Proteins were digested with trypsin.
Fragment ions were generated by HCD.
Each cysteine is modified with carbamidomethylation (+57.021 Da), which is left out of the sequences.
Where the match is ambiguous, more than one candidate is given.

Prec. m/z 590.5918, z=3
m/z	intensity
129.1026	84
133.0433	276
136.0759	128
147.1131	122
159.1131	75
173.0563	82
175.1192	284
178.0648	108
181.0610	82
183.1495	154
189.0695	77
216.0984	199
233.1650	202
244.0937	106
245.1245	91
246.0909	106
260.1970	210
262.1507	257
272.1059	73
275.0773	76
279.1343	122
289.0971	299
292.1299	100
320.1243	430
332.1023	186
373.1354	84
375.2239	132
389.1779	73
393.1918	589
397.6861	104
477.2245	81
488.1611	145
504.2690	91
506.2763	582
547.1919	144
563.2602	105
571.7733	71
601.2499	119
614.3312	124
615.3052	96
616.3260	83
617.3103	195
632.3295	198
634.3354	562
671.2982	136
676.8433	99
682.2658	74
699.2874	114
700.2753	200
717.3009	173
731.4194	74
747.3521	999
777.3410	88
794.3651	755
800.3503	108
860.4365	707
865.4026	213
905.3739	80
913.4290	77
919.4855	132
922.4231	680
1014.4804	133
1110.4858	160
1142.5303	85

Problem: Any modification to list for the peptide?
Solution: Nope.

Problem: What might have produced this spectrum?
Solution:
1. SQCNGLGMGACQIMSR (prob. 99%)

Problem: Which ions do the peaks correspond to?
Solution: {"133.0433": "imm. C(cam)", "175.1192": "y(1)", "189.0695": "int GM", "216.0984": "b(2)", "245.1245": "y(2)-NH3", "246.0909": "int GMG", "262.1507": "y(2)", "289.0971": "int QC", "332.1023": "int CNG", "393.1918": "y(3)", "397.6861": "y(6)²⁺", "506.2763": "y(4)", "547.1919": "b(5)", "616.3260": "y(5)-H2O", "617.3103": "y(5)-NH3", "634.3354": "y(5)", "699.2874": "b(7)-H2O", "700.2753": "b(7)-NH3", "717.3009": "b(7)", "777.3410": "y(6)-NH3", "794.3651": "y(6)", "865.4026": "y(7)", "922.4231": "y(8)", "1110.4858": "y(10)"}
Probably co-isolated: ASMEPIQTLEGHGGMGR [z=3] - y(5) 477.2245, y(8) 800.3503, y(9) 913.4290, y(10) 1014.4804, y(11) 1142.5303